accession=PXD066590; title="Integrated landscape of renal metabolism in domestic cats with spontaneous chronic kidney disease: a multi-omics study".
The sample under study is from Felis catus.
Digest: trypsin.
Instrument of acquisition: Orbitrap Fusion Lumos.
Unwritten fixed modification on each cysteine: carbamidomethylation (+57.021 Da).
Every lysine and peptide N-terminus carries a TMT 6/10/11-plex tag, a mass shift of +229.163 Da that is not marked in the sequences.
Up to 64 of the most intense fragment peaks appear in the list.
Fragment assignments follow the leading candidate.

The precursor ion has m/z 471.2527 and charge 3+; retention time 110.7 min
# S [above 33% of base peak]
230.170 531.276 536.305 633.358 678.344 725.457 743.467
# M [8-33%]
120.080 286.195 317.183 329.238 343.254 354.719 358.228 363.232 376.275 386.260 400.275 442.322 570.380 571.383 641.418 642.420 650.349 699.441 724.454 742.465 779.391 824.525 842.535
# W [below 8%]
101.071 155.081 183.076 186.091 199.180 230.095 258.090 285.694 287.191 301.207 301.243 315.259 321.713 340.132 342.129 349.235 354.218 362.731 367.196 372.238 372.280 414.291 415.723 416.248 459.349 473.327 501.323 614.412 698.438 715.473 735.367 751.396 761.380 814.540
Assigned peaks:
ion	m/z
b2	531.276
y3	633.358
y2	536.305
b3	678.344
cleaved tag	230.170
y1	376.275
y3++	317.183
F immonium	120.080
a3	650.349
b4	779.391
a4	751.396
b1	416.248
b4-H2O	761.380
Top hit: WDFTPCK - 99%
Modified residues: only the fixed ones | Formula: C60[13C]8H100N12[15N]2O16S | Monoisotopic mass: 1410.7372 Da | Precursor error: -0.6 ppm | Explained intensity: 43% | Bonds covered: 6 of 6 | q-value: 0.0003 | Source protein: V-type proton ATPase catalytic subunit A (ATP6V1A, A0ABI7XGE4) | Position in protein: 134-140 | Organism: Felis catus | Observed mass: 1410.736 Da